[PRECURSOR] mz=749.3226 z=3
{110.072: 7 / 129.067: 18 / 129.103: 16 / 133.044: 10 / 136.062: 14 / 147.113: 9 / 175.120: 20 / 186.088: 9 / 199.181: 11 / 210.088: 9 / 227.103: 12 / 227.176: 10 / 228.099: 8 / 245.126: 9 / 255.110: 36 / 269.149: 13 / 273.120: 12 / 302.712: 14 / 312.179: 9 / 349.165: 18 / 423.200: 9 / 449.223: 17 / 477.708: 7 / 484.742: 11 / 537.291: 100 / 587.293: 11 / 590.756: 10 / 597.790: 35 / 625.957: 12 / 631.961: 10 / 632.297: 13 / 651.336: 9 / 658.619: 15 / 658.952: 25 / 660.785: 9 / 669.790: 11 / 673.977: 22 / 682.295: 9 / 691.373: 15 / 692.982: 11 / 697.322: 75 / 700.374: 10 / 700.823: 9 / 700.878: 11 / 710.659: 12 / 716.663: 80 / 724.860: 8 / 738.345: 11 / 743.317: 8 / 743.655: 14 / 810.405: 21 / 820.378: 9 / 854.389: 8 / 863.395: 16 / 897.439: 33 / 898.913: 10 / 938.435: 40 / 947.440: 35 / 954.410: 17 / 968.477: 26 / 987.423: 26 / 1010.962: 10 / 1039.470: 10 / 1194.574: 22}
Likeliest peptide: AGGS(+79.97)PASYHGSPEASLC(+57.02)PQHR
Confidence: 0.50
Other possibilities: AGGSPAS(+79.97)YHGSPEASLC(+57.02)PQHR, probability 0.30; AGGSPASYHGS(+79.97)PEASLC(+57.02)PQHR, probability 0.20
These differ only in where the modification sits.
Protein match: Epsin-2 (EPN2, O95208)
Protein positions: 189-209
Protein's organism: Homo sapiens
Observed mass: 2244.946 Da
Fragment ions (top candidate):
{110.072: 7 [immonium H] / 129.067: 18 [b2+] / 129.103: 16 [?] / 133.044: 10 [immonium C(cam)] / 136.062: 14 [?] / 147.113: 9 [?] / 175.120: 20 [y1+] / 186.088: 9 [b3+] / 199.181: 11 [?] / 210.088: 9 [?] / 227.103: 12 [PE internal] / 227.176: 10 [?] / 228.099: 8 [?] / 245.126: 9 [?] / 255.110: 36 [b4-H3PO4+] / 269.149: 13 [y4++] / 273.120: 12 [?] / 302.712: 14 [?] / 312.179: 9 [y2+] / 349.165: 18 [y5++] / 423.200: 9 [b6-H3PO4+] / 449.223: 17 [y7++] / 477.708: 7 [b11-H3PO4++] / 484.742: 11 [y8++] / 537.291: 100 [y4+] / 587.293: 11 [?] / 590.756: 10 [b13-H3PO4++] / 597.790: 35 [y10++] / 625.957: 12 [?] / 631.961: 10 [?] / 632.297: 13 [y11-H2O++] / 651.336: 9 [?] / 658.619: 15 [?] / 658.952: 25 [?] / 660.785: 9 [?] / 669.790: 11 [b15-H3PO4++] / 673.977: 22 [?] / 682.295: 9 [?] / 691.373: 15 [?] / 692.982: 11 [?] / 697.322: 75 [y5+] / 700.374: 10 [?] / 700.823: 9 [?] / 700.878: 11 [?] / 710.659: 12 [?] / 716.663: 80 [precursor-H3PO4+++] / 724.860: 8 [?] / 738.345: 11 [y13++] / 743.317: 8 [precursor-H2O+++] / 743.655: 14 [precursor-H2O+++ M+1] / 810.405: 21 [y6+] / 820.378: 9 [?] / 854.389: 8 [y15-H2O++] / 863.395: 16 [y15++] / 897.439: 33 [y7+] / 898.913: 10 [y16++] / 938.435: 40 [y17-H2O++] / 947.440: 35 [y17++] / 954.410: 17 [b11-H3PO4+] / 968.477: 26 [y8+] / 987.423: 26 [?] / 1010.962: 10 [?] / 1039.470: 10 [?] / 1194.574: 22 [y10+]}

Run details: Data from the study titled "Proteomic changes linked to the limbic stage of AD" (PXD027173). The sample material stems from Homo sapiens. Postmortem brain regions affected in the limbic stage of Alzheimer's disease (Braak III-IV) were compared with control brains by global proteomics, acetylation stoichiometry and phosphoproteomics. The regions are total hippocampus, CA1, entorhinal cortex and perirhinal cortex. Only 7 runs are deposited here, all from Alzheimer's disease tissue, mostly phosphoproteome runs. Sample conditions: material: brain tissue, perirhinal cortex; clinical group: Alzheimer's disease (Braak stage III-IV); extract: Fe(III)-IMAC phosphopeptide enrichment. Proteolytic enzyme: trypsin. Precursors were fragmented using HCD; instrument: Q Exactive HF.